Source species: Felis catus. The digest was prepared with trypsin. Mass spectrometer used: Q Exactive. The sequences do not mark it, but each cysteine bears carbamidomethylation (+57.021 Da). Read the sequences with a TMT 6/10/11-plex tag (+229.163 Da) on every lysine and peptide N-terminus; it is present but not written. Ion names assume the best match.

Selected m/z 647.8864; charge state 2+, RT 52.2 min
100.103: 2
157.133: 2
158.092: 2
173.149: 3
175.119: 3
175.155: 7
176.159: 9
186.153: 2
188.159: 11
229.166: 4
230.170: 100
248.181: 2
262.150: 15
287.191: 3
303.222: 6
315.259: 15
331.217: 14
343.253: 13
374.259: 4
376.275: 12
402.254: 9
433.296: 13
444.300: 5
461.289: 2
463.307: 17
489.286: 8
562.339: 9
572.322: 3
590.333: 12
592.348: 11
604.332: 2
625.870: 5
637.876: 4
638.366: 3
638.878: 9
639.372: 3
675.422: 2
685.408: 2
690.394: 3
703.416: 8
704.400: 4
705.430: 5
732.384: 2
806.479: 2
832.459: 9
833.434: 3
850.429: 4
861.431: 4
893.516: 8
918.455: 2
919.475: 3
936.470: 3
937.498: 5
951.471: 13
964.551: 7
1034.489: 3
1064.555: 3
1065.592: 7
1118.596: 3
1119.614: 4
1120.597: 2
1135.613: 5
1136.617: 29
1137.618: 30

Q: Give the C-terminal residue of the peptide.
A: K, lysine.

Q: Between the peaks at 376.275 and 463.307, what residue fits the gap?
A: Between the peaks lies a gap of 87.032, matching serine (S), for which the residue mass is 87.032.

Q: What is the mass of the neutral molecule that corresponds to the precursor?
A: 1293.758 Da, obtained as 2 × (m/z − 1.00728).

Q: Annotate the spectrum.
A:
- y1+, 376.275
- y2+, 463.307
- y3+, 592.348
- y4+, 705.430
- y5+, 806.479
- y6+, 893.516
- y7+, 964.551
- b1+, 331.217
- b2+, 402.254
- b3+, 489.286
- b4+, 590.333
- b5+, 703.416
- b6+, 832.459
- b4-H2O+, 572.322
- b5-H2O+, 685.408
- a1+, 303.222
- a2+, 374.259
- a3+, 461.289
- a5+, 675.422
- parent-H2O++, 638.878
- parent-NH3++, 639.372
- cleaved tag, 230.170

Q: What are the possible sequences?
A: TASTIESK
Certainty: confident, 99%
Likely co-fragmented peptide: ITCQEGK, charge 2, m/z 647.36; its peaks: y2+ 433.296, b2+ 444.300, y3+ 562.339, b3+ 604.332, y4+ 690.394, b4+ 732.384, y5+ 850.429, b5+ 861.431, b6+ 918.455, y6+ 951.471